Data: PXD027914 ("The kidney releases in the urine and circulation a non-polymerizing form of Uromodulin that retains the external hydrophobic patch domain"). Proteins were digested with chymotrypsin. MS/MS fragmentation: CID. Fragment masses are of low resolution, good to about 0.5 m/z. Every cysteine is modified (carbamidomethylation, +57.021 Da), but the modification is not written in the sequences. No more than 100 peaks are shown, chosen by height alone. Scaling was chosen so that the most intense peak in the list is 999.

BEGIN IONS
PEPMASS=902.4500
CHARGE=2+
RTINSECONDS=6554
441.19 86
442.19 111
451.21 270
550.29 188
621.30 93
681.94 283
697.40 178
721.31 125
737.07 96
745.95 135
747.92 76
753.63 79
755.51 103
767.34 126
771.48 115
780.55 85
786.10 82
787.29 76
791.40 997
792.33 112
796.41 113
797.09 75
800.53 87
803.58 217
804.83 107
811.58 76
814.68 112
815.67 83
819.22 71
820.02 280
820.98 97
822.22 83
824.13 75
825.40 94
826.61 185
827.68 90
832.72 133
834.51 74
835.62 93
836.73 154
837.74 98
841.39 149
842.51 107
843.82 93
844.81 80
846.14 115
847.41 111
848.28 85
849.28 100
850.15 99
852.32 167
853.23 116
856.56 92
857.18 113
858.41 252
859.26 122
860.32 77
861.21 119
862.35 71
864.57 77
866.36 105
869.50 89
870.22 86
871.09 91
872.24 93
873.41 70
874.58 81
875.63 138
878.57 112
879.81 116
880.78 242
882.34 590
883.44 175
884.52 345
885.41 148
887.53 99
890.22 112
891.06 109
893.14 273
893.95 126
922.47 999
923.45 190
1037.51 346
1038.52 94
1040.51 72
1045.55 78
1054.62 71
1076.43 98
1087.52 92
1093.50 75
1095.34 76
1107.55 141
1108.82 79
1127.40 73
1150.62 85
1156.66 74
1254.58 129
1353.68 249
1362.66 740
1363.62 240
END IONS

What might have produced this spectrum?
VVDQPDLDPQFVREF
Probability: 99%

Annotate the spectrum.
b4 442.19, y3 451.21, y4 550.29, y11++ 681.94, y5 697.40, y12++ 745.95, b7 767.34, y13++ 803.58, y6 825.40, b8 882.34, b8 13C 883.44, y7 922.47, y7 13C 923.45, y8 1037.51, y8 13C 1038.52, b10 1107.55, y9 1150.62, b11 1254.58, b12 1353.68, y11 1362.66, y11 13C 1363.62